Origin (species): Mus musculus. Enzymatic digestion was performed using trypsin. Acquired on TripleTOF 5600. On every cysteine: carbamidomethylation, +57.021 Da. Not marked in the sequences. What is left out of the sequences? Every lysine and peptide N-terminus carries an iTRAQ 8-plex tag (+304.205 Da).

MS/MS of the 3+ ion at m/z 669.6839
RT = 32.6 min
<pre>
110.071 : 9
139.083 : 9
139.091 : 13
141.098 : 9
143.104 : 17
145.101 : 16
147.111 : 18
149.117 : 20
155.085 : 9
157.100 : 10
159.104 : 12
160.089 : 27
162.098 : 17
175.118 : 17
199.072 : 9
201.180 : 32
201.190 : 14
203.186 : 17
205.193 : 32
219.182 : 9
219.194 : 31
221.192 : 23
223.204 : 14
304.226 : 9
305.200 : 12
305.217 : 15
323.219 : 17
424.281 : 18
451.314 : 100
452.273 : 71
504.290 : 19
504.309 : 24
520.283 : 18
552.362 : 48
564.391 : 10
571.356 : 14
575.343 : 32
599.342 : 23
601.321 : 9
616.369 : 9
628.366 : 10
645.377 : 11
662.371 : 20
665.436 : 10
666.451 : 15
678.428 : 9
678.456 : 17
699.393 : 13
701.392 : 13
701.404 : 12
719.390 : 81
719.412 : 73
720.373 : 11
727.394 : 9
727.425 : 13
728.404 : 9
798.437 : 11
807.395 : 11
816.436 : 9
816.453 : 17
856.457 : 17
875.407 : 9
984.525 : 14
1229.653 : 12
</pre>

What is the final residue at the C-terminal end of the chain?
Lysine (K)

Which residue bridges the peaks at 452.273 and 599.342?
The gap is 147.069, which matches phenylalanine (F), residue mass 147.068.

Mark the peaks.
y1 at 451.314, b1 at 452.273, b2 at 599.342, a1 at 424.281, b4 at 856.457, y3 at 678.456, a2 at 571.356, a3 at 699.393, y2 at 564.391, b3 at 727.394

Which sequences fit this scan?
FFQEENTENLK - very likely

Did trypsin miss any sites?
Count: 0.